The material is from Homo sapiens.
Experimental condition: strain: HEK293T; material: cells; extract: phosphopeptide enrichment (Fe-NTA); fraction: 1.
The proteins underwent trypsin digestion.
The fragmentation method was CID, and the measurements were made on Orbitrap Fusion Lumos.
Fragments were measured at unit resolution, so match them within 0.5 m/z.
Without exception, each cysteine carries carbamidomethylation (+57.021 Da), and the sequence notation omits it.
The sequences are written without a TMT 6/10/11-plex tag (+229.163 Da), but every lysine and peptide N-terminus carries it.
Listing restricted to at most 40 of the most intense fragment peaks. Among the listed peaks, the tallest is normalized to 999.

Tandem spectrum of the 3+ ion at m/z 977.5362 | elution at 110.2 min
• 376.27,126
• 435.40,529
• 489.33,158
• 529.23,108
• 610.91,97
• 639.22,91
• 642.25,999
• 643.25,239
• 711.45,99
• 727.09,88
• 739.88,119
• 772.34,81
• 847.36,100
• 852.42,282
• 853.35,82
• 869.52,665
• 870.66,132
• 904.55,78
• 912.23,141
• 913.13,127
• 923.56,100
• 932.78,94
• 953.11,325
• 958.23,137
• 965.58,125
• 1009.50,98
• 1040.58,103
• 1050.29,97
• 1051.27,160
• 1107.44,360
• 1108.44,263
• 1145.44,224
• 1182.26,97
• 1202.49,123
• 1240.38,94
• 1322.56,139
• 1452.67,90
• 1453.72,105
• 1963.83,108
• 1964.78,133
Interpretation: GELIPISPSTEVGGSGIGT[+79.9663]PPSVLK (confidence 98%)
PTMs: phosphorylation on T19; Formula: C122[13C]8H219N28[15N]2O43P; Monoisotopic mass: 2929.5819 Da; Protein match: Myb-related protein B (MYBL2, P10244); Precursor neutral mass: 2929.587 Da
Fragment assignments: y1 = 376.27; y2 = 489.33; y5 = 772.34; y6 = 869.52; y6²⁺ = 435.40; y7 = 1050.29; y8 = 1107.44; y9²⁺ = 610.91; y10²⁺ = 639.22; y13²⁺ = 739.88; y16²⁺ = 904.55; y21²⁺ = 1145.44; y24²⁺ = 1322.56; b3 = 529.23; b4 = 642.25; b6 = 852.42; b12 = 1452.67; b12²⁺ = 727.09; b17²⁺ = 912.23; y8-H3PO4 = 1009.50; y9-H2O = 1202.49; y12²⁺ or a5 = 711.45; b16-H2O²⁺ or b16-NH3²⁺ = 847.36; b4 M+1 = 643.25; b6 M+1 = 853.35; y6 M+1 = 870.66; y8 M+1 = 1108.44